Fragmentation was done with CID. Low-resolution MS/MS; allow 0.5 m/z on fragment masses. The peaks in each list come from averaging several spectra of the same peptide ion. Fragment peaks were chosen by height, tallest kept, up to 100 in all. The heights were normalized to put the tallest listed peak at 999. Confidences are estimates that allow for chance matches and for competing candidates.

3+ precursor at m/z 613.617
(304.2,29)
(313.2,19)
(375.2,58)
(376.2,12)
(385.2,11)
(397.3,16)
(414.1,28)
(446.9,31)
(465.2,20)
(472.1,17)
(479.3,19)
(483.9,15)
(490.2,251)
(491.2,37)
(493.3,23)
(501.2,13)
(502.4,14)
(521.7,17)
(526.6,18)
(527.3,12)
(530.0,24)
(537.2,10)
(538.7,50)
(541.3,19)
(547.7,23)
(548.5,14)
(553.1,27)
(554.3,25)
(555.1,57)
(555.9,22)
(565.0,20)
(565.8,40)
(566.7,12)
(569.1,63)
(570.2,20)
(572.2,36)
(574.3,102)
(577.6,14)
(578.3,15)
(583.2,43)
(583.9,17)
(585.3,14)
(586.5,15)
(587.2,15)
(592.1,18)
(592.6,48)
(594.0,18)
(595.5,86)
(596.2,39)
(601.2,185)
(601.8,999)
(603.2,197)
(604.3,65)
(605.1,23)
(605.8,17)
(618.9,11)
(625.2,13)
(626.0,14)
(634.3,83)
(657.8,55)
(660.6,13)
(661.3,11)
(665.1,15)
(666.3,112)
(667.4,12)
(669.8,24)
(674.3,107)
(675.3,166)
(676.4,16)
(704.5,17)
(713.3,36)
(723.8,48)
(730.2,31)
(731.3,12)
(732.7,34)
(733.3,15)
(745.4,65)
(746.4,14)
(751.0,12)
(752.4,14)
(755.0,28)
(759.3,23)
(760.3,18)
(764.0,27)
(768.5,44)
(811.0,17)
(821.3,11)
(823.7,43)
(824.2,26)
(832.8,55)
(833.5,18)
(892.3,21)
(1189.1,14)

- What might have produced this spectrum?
  QAITSAGTGC(cam)M(ox)AALDAER
Confidence: 0.99

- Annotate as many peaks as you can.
  y2 = 304.2, y3 = 375.2, y4 = 490.2, y5 = 603.2, y6 = 674.3, y7 = 745.4, y8 = 892.3, y12²⁺ = 634.3, y13²⁺ = 669.8, y15²⁺ = 764.0, b6 = 572.2, b11²⁺ = 547.7, b12²⁺ = 583.2, b14²⁺ = 675.3, b16²⁺ = 768.5, b17²⁺ = 832.8, b10-H2O²⁺ = 465.2, b11-H2O²⁺ = 538.7, b12-H2O²⁺ = 574.3, b14-H2O²⁺ = 666.3, b15-H2O²⁺ = 723.8, y3 isotope = 376.2, y4 isotope = 491.2, y5 isotope = 604.3, y7 isotope = 746.4

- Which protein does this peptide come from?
  Thioredoxin reductase (trxB, P0A9P4), residues 295 to 312.